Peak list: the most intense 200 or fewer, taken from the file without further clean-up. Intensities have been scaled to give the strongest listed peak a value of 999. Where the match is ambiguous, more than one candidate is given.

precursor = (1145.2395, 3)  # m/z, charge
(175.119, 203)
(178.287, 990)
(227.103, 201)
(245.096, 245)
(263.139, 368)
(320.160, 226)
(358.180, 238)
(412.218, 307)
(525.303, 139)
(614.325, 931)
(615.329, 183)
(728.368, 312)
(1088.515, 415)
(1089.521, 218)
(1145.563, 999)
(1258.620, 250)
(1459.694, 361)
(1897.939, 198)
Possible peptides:
* GTSVYFPSQVIPM(ox)LPEVLSNGLC(cam)SLNPQVDR	tentative, 60%
What each peak is: 175.12 y1, 227.10 int PE, 245.10 int PM(ox), 263.14 int VY, 358.18 int IPM(ox), 412.22 int PSQV, 525.30 int PSQVI, 614.33 y5, 615.33 y5 13C, 728.37 y6, 1088.52 y9, 1089.52 y9 13C, 1258.62 y11, 1459.69 y13, 1897.94 y17

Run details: The specimen is from Escherichia coli. Sample conditions: run type: fraction series; strain: K12; material: affinity pull-down eluate from cell lysate; genotype: SPA-tagged nusG; treatment: anti-FLAG pull-down, bait NusG; extract: sulfo-SDA crosslinked tryptic peptides, peptide size exclusion fraction; fraction: SEC fraction 06. The digestion used trypsin. The mass spectrometer used for acquisition was Orbitrap Fusion Lumos.